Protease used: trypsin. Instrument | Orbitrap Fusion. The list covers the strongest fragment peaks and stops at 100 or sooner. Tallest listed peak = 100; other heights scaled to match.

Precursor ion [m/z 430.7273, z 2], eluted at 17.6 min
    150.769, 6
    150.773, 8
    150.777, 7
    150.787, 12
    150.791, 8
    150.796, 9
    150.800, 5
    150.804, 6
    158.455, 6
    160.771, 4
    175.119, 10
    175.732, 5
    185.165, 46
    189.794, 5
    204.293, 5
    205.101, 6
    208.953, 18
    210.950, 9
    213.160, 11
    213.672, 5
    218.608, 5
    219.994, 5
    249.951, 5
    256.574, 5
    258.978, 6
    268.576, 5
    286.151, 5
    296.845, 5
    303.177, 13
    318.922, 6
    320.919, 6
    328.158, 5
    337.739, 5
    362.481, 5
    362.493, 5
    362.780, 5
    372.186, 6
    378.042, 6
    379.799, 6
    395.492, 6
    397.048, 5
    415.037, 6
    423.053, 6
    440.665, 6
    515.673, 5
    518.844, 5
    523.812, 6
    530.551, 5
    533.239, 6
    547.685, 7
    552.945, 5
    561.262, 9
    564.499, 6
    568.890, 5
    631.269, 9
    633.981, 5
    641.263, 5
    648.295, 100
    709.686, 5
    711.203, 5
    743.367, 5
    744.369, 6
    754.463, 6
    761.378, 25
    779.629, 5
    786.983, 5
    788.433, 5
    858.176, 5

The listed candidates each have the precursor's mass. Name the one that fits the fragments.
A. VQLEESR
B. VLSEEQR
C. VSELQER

VLSEEQR, listed as B.

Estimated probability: 0.99
Peak annotations: y1 at 175.119, a2 at 185.165, b2 at 213.160, y2-NH3 at 286.151, y2 at 303.177, y6-H2O 2+ at 372.186, y4 at 561.262, y5-NH3 at 631.269, y5 at 648.295, y6-H2O at 743.367, y6 at 761.378